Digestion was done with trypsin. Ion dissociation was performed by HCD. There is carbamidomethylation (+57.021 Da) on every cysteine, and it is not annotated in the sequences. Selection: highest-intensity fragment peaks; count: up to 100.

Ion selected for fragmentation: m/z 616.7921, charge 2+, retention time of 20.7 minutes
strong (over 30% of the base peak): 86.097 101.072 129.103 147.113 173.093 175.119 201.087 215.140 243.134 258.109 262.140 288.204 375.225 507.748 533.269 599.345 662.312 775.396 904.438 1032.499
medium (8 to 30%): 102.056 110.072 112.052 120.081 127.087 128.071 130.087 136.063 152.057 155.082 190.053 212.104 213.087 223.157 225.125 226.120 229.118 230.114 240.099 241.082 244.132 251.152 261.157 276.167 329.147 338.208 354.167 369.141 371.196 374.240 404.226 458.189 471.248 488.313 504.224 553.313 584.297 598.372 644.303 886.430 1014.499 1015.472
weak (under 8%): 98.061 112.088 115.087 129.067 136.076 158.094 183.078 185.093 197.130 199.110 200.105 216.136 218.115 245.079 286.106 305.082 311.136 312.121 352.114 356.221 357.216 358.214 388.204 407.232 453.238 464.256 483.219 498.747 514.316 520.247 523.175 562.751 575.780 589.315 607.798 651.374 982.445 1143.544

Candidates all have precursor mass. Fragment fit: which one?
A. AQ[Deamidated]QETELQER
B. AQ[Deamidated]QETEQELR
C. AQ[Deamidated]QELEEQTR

Option C. Match counts for b and y ions: 8 for A, 9 for B and 12 for C.

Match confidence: secure, 98%
Annotated peaks:
662.312 y5
775.396 y6
173.093 a2
507.748 y8-H2O²⁺
101.072 Q immonium
904.438 y7
243.134 EL internal
533.269 y4
86.097 L/I immonium
201.087 b2
175.119 y1
258.109 Q[Deamidated]Q internal
215.140 EL-CO internal
1032.499 y8
329.147 b3
404.226 y3
102.056 E immonium
1015.472 y8-NH3
458.189 b4
276.167 y2
644.303 y5-H2O
886.430 y7-H2O
230.114 QT internal
225.125 EL-H2O internal
212.104 QT-H2O internal
371.196 QEL internal
112.088 R-NH3 immonium
388.204 y6²⁺
158.094 y1-NH3
183.078 b2-H2O
312.121 b3-NH3
311.136 b3-H2O